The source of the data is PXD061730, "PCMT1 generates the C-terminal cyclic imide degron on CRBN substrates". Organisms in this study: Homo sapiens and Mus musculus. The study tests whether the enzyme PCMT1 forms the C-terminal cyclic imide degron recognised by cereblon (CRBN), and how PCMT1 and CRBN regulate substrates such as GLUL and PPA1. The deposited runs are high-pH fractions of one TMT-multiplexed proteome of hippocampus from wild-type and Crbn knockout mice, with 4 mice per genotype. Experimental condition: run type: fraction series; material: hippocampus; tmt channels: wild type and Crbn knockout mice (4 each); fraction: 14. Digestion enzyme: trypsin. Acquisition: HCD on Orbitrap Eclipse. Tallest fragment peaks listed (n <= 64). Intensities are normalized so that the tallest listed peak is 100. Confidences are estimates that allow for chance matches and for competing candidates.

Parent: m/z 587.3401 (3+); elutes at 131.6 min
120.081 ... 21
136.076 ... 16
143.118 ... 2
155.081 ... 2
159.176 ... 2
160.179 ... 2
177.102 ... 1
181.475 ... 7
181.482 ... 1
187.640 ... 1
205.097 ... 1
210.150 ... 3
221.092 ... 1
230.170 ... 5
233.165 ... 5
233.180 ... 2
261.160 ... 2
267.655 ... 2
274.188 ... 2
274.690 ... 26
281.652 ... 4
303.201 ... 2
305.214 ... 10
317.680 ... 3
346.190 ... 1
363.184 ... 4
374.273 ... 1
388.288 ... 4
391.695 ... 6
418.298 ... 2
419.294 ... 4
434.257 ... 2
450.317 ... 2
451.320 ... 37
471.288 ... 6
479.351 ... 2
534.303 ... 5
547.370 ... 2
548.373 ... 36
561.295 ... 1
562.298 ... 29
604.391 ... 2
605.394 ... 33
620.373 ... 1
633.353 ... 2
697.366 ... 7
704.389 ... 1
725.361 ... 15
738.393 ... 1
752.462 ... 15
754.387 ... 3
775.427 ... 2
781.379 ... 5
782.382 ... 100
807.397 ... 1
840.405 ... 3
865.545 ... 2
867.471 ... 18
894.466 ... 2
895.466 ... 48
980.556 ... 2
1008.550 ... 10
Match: [+304.2071]-PC[+57.0215]YGILFGPK[+304.2071]
ID confidence: almost certain
Chemical formula: C71[13C]14H132N14[15N]4O19S
Precursor error: -0.2 ppm
Bond coverage: 8 of 9
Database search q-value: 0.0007
Interpreted peaks:
120.081 ... 21 = Imm-F
136.076 ... 16 = Imm-Y
143.118 ... 2 = ?
155.081 ... 2 = internal-GP
159.176 ... 2 = ?
160.179 ... 2 = ?
177.102 ... 1 = internal-FG-CO
181.475 ... 7 = ?
181.482 ... 1 = ?
187.640 ... 1 = ?
205.097 ... 1 = internal-FG
210.150 ... 3 = ?
221.092 ... 1 = internal-YG
230.170 ... 5 = ?
233.165 ... 5 = internal-LF-CO
233.180 ... 2 = ?
261.160 ... 2 = internal-LF
267.655 ... 2 = ?
274.188 ... 2 = ?
274.690 ... 26 = y2++
281.652 ... 4 = ?
303.201 ... 2 = y3++
305.214 ... 10 = intact tag
317.680 ... 3 = ?
346.190 ... 1 = ?
363.184 ... 4 = ?
374.273 ... 1 = a1
388.288 ... 4 = ?
391.695 ... 6 = ?
418.298 ... 2 = ?
419.294 ... 4 = ?
434.257 ... 2 = ?
450.317 ... 2 = ?
451.320 ... 37 = y1
471.288 ... 6 = ?
479.351 ... 2 = ?
534.303 ... 5 = a2
547.370 ... 2 = ?
548.373 ... 36 = y2
561.295 ... 1 = ?
562.298 ... 29 = b2
604.391 ... 2 = ?
605.394 ... 33 = y3
620.373 ... 1 = ?
633.353 ... 2 = ?
697.366 ... 7 = a3
704.389 ... 1 = ?
725.361 ... 15 = b3
738.393 ... 1 = ?
752.462 ... 15 = y4
754.387 ... 3 = a4
775.427 ... 2 = ?
781.379 ... 5 = ?
782.382 ... 100 = b4
807.397 ... 1 = ?
840.405 ... 3 = ?
865.545 ... 2 = y5
867.471 ... 18 = a5
894.466 ... 2 = ?
895.466 ... 48 = b5
980.556 ... 2 = a6
1008.550 ... 10 = b6